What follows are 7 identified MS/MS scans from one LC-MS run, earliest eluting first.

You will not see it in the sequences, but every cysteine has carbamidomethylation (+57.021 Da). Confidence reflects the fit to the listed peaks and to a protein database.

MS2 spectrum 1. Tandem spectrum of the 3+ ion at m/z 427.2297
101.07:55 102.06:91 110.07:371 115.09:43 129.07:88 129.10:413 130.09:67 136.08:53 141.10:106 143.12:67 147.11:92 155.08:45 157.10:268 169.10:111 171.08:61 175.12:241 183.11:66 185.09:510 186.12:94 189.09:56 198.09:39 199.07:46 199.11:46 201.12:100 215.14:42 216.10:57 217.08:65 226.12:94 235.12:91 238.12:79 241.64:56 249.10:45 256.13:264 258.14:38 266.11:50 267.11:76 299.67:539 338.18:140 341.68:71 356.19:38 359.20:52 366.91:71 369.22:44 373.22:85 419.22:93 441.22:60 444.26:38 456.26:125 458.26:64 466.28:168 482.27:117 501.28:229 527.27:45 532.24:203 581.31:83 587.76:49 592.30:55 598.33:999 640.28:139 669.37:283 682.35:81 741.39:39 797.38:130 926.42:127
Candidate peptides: {"KSELPQDPHTK": "90%"}
Cleavages seen: 3 of 10
Precursor neutral mass: 1278.667 Da
Peak identities:
101.07 55 imm(Q)
102.06 91 imm(E)
110.07 371 imm(H)
115.09 43 unknown
129.07 88 unknown
129.10 413 y1-18
130.09 67 y1-17
136.08 53 unknown
141.10 106 unknown
143.12 67 unknown
147.11 92 y1
155.08 45 unknown
157.10 268 unknown
169.10 111 unknown
171.08 61 unknown
175.12 241 unknown
183.11 66 unknown
185.09 510 unknown
186.12 94 unknown
189.09 56 unknown
198.09 39 unknown
199.07 46 unknown
199.11 46 b2-17
201.12 100 unknown
215.14 42 unknown
216.10 57 unknown
217.08 65 unknown
226.12 94 unknown
235.12 91 unknown
238.12 79 unknown
241.64 56 y4^2
249.10 45 unknown
256.13 264 unknown
258.14 38 unknown
266.11 50 unknown
267.11 76 unknown
299.67 539 unknown
338.18 140 unknown
341.68 71 unknown
356.19 38 unknown
359.20 52 unknown
366.91 71 unknown
369.22 44 unknown
373.22 85 unknown
419.22 93 unknown
441.22 60 unknown
444.26 38 unknown
456.26 125 unknown
458.26 64 b4
466.28 168 unknown
482.27 117 y4
501.28 229 unknown
527.27 45 unknown
532.24 203 unknown
581.31 83 unknown
587.76 49 unknown
592.30 55 unknown
598.33 999 unknown
640.28 139 unknown
669.37 283 unknown
682.35 81 unknown
741.39 39 unknown
797.38 130 unknown
926.42 127 unknown

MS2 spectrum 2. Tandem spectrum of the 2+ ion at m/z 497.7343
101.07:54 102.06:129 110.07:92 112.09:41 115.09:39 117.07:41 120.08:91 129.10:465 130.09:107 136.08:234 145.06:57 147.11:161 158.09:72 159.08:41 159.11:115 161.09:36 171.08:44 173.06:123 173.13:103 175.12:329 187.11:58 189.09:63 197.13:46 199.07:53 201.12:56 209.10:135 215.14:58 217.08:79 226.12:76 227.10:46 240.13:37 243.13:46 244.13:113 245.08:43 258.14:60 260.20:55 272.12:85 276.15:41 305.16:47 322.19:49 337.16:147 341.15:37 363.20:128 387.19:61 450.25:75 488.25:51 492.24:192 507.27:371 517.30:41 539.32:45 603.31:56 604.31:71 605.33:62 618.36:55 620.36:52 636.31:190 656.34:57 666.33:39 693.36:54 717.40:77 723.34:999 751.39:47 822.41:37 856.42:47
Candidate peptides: {"DGVSEGQFR": "99%"}
Cleavages seen: 7 of 8
Precursor neutral mass: 993.454 Da
Peak identities:
101.07 54 imm(Q)
102.06 129 imm(E)
110.07 92 unknown
112.09 41 imm(R-17)
115.09 39 unknown
117.07 41 unknown
120.08 91 imm(F)
129.10 465 unknown
130.09 107 unknown
136.08 234 unknown
145.06 57 a2
147.11 161 unknown
158.09 72 y1-17
159.08 41 unknown
159.11 115 int VS-28
161.09 36 unknown
171.08 44 unknown
173.06 123 b2
173.13 103 unknown
175.12 329 y1
187.11 58 int VS
189.09 63 int SE-28
197.13 46 unknown
199.07 53 int SE-18
201.12 56 unknown
209.10 135 unknown
215.14 58 unknown
217.08 79 int SE
226.12 76 unknown
227.10 46 unknown
240.13 37 unknown
243.13 46 unknown
244.13 113 a3
245.08 43 unknown
258.14 60 unknown
260.20 55 unknown
272.12 85 b3
276.15 41 unknown
305.16 47 y2-17
322.19 49 y2
337.16 147 unknown
341.15 37 b4-18
363.20 128 unknown
387.19 61 unknown
450.25 75 y3
488.25 51 unknown
492.24 192 unknown
507.27 371 y4
517.30 41 unknown
539.32 45 unknown
603.31 56 unknown
604.31 71 unknown
605.33 62 unknown
618.36 55 unknown
620.36 52 unknown
636.31 190 y5
656.34 57 unknown
666.33 39 unknown
693.36 54 unknown
717.40 77 unknown
723.34 999 y6
751.39 47 unknown
822.41 37 y7
856.42 47 unknown
Probably co-isolated: AHQITDESLESTR (3+, m/z 496.24): 209.10 = b2, 337.16 = b3, 363.20 = y3, 492.24 = y4, 605.33 = y5

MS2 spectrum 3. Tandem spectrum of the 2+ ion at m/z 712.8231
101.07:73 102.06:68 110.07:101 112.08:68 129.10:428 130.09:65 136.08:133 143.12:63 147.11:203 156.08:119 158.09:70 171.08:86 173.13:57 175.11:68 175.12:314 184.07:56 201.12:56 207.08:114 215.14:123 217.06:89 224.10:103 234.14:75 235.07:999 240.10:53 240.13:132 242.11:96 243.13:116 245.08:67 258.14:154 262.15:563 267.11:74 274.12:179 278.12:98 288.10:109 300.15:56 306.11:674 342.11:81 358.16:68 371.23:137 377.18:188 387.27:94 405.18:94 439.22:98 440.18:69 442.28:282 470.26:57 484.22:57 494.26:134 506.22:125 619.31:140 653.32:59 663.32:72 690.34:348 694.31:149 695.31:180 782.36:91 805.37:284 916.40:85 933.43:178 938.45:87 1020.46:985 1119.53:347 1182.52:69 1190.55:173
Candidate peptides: {"M(+15.99)SAVSQDAIEDSR": "99%"}
Cleavages seen: 11 of 12
Precursor neutral mass: 1423.632 Da
Peak identities:
101.07 73 imm(Q)
102.06 68 imm(E)
110.07 101 unknown
112.08 68 unknown
129.10 428 unknown
130.09 65 unknown
136.08 133 unknown
143.12 63 unknown
147.11 203 unknown
156.08 119 unknown
158.09 70 y1-17
171.08 86 b2-64
173.13 57 unknown
175.11 68 unknown
175.12 314 y1
184.07 56 unknown
201.12 56 unknown
207.08 114 a2
215.14 123 int IE-28
217.06 89 b2-18
224.10 103 unknown
234.14 75 unknown
235.07 999 b2
240.10 53 unknown
240.13 132 int SAV-18
242.11 96 b3-64
243.13 116 int IE
245.08 67 int ED
258.14 154 int SAV
262.15 563 y2
267.11 74 unknown
274.12 179 unknown
278.12 98 a3
288.10 109 b3-18
300.15 56 int DAI
306.11 674 b3
342.11 81 unknown
358.16 68 int IED
371.23 137 unknown
377.18 188 y3
387.27 94 unknown
405.18 94 b4
439.22 98 unknown
440.18 69 unknown
442.28 282 unknown
470.26 57 unknown
484.22 57 unknown
494.26 134 unknown
506.22 125 y4
619.31 140 y5
653.32 59 unknown
663.32 72 unknown
690.34 348 y6
694.31 149 unknown
695.31 180 unknown
782.36 91 unknown
805.37 284 y7
916.40 85 y8-17
933.43 178 y8
938.45 87 unknown
1020.46 985 y9
1119.53 347 y10
1182.52 69 unknown
1190.55 173 y11

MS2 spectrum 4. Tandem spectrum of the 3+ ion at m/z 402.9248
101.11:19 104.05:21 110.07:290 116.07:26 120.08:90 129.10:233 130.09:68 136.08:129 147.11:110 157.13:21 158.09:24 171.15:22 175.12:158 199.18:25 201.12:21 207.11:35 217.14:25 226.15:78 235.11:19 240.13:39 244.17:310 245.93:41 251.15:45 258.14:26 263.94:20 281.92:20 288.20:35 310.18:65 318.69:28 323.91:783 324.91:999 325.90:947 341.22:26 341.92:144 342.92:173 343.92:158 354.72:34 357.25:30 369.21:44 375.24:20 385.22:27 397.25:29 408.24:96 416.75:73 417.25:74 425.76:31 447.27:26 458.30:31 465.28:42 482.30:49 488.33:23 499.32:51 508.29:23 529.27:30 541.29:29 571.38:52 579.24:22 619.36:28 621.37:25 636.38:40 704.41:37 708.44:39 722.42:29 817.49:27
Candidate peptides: {"KGSLLHLTLPK": "99%"}
Cleavages seen: 7 of 10
Precursor neutral mass: 1205.753 Da
Peak identities:
101.11 19 a1
104.05 21 unknown
110.07 290 imm(H)
116.07 26 unknown
120.08 90 unknown
129.10 233 y1-18
130.09 68 y1-17
136.08 129 unknown
147.11 110 y1
157.13 21 unknown
158.09 24 unknown
171.15 22 unknown
175.12 158 unknown
199.18 25 unknown
201.12 21 unknown
207.11 35 unknown
217.14 25 unknown
226.15 78 y2-18
235.11 19 unknown
240.13 39 int GSL-18
244.17 310 y2
245.93 41 unknown
251.15 45 unknown
258.14 26 int GSL
263.94 20 unknown
281.92 20 unknown
288.20 35 unknown
310.18 65 b6-17^2
318.69 28 b6^2
323.91 783 unknown
324.91 999 unknown
325.90 947 unknown
341.22 26 y9^3
341.92 144 unknown
342.92 173 unknown
343.92 158 unknown
354.72 34 y6^2
357.25 30 y3
369.21 44 b4-17
375.24 20 b7^2
385.22 27 unknown
397.25 29 p-17^3
408.24 96 unknown
416.75 73 b8-18^2
417.25 74 b8-17^2
425.76 31 b8^2
447.27 26 unknown
458.30 31 y4
465.28 42 int LHLT
482.30 49 b9^2
488.33 23 unknown
499.32 51 b5
508.29 23 unknown
529.27 30 unknown
541.29 29 unknown
571.38 52 y5
579.24 22 unknown
619.36 28 b6-17
621.37 25 unknown
636.38 40 b6
704.41 37 unknown
708.44 39 y6
722.42 29 unknown
817.49 27 unknown

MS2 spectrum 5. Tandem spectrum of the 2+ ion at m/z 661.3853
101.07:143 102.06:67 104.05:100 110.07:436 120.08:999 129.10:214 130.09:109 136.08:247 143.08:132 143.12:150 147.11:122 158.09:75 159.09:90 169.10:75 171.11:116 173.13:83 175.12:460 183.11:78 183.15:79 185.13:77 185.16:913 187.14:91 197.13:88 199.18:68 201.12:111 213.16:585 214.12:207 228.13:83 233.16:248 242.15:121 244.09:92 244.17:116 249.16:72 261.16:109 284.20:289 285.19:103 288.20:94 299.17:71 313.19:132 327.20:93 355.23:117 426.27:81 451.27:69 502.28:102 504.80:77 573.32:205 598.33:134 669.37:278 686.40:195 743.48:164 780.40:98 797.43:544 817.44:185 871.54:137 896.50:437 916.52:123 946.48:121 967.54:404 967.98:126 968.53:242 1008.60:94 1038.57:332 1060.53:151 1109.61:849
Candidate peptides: {"LVAAAVQAFYLR": "99%"}
Cleavages seen: 10 of 11
Precursor neutral mass: 1320.756 Da
Peak identities:
101.07 143 imm(Q)
102.06 67 unknown
104.05 100 unknown
110.07 436 unknown
120.08 999 imm(F)
129.10 214 unknown
130.09 109 unknown
136.08 247 imm(Y)
143.08 132 int AA
143.12 150 int VA-28
147.11 122 unknown
158.09 75 y1-17
159.09 90 unknown
169.10 75 unknown
171.11 116 int VA
173.13 83 unknown
175.12 460 y1
183.11 78 unknown
183.15 79 unknown
185.13 77 unknown
185.16 913 a2
187.14 91 unknown
197.13 88 unknown
199.18 68 unknown
201.12 111 unknown
213.16 585 b2
214.12 207 int AAA
228.13 83 int VQ
233.16 248 unknown
242.15 121 int VAA
244.09 92 unknown
244.17 116 unknown
249.16 72 unknown
261.16 109 unknown
284.20 289 b3
285.19 103 unknown
288.20 94 y2
299.17 71 int AVQ
313.19 132 int VAAA
327.20 93 unknown
355.23 117 b4
426.27 81 b5
451.27 69 y3
502.28 102 unknown
504.80 77 unknown
573.32 205 unknown
598.33 134 y4
669.37 278 y5
686.40 195 unknown
743.48 164 unknown
780.40 98 y6-17
797.43 544 y6
817.44 185 unknown
871.54 137 unknown
896.50 437 y7
916.52 123 unknown
946.48 121 unknown
967.54 404 y8
967.98 126 unknown
968.53 242 unknown
1008.60 94 unknown
1038.57 332 y9
1060.53 151 unknown
1109.61 849 y10

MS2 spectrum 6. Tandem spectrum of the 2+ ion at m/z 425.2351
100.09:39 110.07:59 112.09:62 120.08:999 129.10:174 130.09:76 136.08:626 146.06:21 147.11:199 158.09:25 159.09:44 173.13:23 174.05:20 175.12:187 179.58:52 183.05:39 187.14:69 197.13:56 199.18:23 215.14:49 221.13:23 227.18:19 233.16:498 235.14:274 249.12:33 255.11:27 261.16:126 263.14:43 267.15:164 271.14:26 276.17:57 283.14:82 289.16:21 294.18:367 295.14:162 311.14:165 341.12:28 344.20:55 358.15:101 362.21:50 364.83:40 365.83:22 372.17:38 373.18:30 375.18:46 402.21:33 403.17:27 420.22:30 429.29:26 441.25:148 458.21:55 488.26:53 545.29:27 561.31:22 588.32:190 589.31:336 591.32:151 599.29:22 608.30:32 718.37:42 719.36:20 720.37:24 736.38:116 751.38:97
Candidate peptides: {"LFTANQR": "90%"}
Cleavages seen: 4 of 6
Precursor neutral mass: 848.456 Da
Peak identities:
100.09 39 unknown
110.07 59 unknown
112.09 62 imm(R-17)
120.08 999 imm(F)
129.10 174 unknown
130.09 76 unknown
136.08 626 unknown
146.06 21 unknown
147.11 199 unknown
158.09 25 y1-17
159.09 44 unknown
173.13 23 unknown
174.05 20 unknown
175.12 187 y1
179.58 52 unknown
183.05 39 unknown
187.14 69 unknown
197.13 56 unknown
199.18 23 unknown
215.14 49 unknown
221.13 23 unknown
227.18 19 unknown
233.16 498 a2
235.14 274 unknown
249.12 33 unknown
255.11 27 unknown
261.16 126 b2
263.14 43 unknown
267.15 164 unknown
271.14 26 unknown
276.17 57 unknown
283.14 82 unknown
289.16 21 unknown
294.18 367 unknown
295.14 162 unknown
311.14 165 unknown
341.12 28 unknown
344.20 55 b3-18
358.15 101 unknown
362.21 50 b3
364.83 40 unknown
365.83 22 unknown
372.17 38 unknown
373.18 30 unknown
375.18 46 unknown
402.21 33 unknown
403.17 27 unknown
420.22 30 unknown
429.29 26 unknown
441.25 148 unknown
458.21 55 unknown
488.26 53 y4
545.29 27 unknown
561.31 22 unknown
588.32 190 unknown
589.31 336 y5
591.32 151 unknown
599.29 22 unknown
608.30 32 unknown
718.37 42 y6-18
719.36 20 unknown
720.37 24 unknown
736.38 116 y6
751.38 97 unknown

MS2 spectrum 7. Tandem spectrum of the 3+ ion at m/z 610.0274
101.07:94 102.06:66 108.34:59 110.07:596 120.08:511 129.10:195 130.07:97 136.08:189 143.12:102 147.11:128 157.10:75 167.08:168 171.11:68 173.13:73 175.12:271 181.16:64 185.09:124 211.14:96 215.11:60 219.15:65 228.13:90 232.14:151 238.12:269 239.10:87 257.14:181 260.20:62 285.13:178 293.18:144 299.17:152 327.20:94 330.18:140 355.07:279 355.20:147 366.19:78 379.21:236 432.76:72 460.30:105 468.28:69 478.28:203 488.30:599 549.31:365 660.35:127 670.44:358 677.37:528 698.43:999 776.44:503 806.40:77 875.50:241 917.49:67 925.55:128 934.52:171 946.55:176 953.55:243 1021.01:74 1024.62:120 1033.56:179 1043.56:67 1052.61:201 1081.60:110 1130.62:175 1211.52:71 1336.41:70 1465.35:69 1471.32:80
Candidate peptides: {"RAFIPLPSAVVQAVFGR": "99%"}
Cleavages seen: 13 of 16
Precursor neutral mass: 1827.060 Da
Peak identities:
101.07 94 imm(Q)
102.06 66 unknown
108.34 59 unknown
110.07 596 unknown
120.08 511 imm(F)
129.10 195 unknown
130.07 97 unknown
136.08 189 unknown
143.12 102 int AV-28
147.11 128 unknown
157.10 75 int PS-28
167.08 168 int PS-18
171.11 68 int AV
173.13 73 unknown
175.12 271 y1
181.16 64 unknown
185.09 124 int PS
211.14 96 int IP
215.11 60 y2-17
219.15 65 unknown
228.13 90 int VQ
232.14 151 y2
238.12 269 unknown
239.10 87 unknown
257.14 181 unknown
260.20 62 unknown
285.13 178 unknown
293.18 144 b5^2
299.17 152 int VQA
327.20 94 int VVQ
330.18 140 unknown
355.07 279 unknown
355.20 147 int PSAV
366.19 78 unknown
379.21 236 y3
432.76 72 b8-18^2
460.30 105 a4
468.28 69 b9-18^2
478.28 203 y4
488.30 599 b4
549.31 365 y5
660.35 127 y6-17
670.44 358 a6
677.37 528 y6
698.43 999 b6
776.44 503 y7
806.40 77 unknown
875.50 241 y8
917.49 67 unknown
925.55 128 a9
934.52 171 unknown
946.55 176 y9
953.55 243 b9
1021.01 74 unknown
1024.62 120 a10
1033.56 179 y10
1043.56 67 unknown
1052.61 201 b10
1081.60 110 unknown
1130.62 175 y11
1211.52 71 unknown
1336.41 70 unknown
1465.35 69 unknown
1471.32 80 unknown

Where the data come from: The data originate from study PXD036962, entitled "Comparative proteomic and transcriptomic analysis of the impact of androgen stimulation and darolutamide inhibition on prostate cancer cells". Origin (species): Homo sapiens. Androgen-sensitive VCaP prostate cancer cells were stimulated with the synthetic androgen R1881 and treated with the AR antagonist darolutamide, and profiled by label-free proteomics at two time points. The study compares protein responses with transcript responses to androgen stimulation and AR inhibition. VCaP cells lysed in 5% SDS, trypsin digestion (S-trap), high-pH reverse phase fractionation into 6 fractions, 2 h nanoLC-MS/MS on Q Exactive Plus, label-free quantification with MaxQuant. Experimental condition: strain: VCaP; material: prostate cancer cell line. Digest: trypsin. The spectra come from Q Exactive Plus, and fragmentation was by HCD.